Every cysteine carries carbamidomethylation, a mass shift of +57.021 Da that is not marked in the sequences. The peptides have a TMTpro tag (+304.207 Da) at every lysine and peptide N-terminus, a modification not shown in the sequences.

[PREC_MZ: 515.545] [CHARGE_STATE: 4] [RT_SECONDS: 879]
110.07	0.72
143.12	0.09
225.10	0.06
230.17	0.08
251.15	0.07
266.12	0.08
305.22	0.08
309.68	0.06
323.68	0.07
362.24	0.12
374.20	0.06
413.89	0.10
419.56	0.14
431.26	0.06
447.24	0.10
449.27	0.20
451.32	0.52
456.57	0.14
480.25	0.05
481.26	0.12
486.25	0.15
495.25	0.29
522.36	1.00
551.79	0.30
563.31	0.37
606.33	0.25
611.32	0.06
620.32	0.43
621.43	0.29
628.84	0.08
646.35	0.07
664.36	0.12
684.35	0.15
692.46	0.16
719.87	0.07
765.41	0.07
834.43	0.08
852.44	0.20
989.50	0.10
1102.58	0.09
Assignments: 451.32 -> y1 +K, 522.36 -> y2 +A, 621.43 -> y3 +V, 692.46 -> y4 +A, 362.24 -> b1 +G, 449.27 -> b2 +S, 563.31 -> b3 +N, 664.36 -> b4 +T, 765.41 -> b5 +T, 852.44 -> b6 +S, 989.50 -> b7 +H, 495.25 -> b7^2, 1102.58 -> b8 +L, 551.79 -> b8^2, 620.32 -> b9^2 +H, 413.89 -> b9^3, 684.35 -> b10^2 +Q, 456.57 -> b10^3, 719.87 -> b11^2 +A, 480.25 -> b11^3, 431.26 -> b2-18, 646.35 -> b4-18, 834.43 -> b6-18, 486.25 -> b7-18^2, 611.32 -> b9-18^2, 225.10 -> int(SH), 251.15 -> int(HL), 266.12 -> int(HQ), 110.07 -> Imm-H, 305.22 -> whole tag
Possible sequences: {"GSNTTSHLHQAVAK": "99%"}
Formula: C76[13C]14H149N23[15N]4O27; Calculated mass: 2058.1467 Da; Intensity explained: 86%; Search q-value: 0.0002; From protein: Cytochrome b-c1 complex subunit 2, mitochondrial (UQCRC2, P22695); Precursor neutral mass: 2058.151 Da

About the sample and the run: Taxonomy: Homo sapiens. Proteolytic enzyme: trypsin. Fragmented by HCD.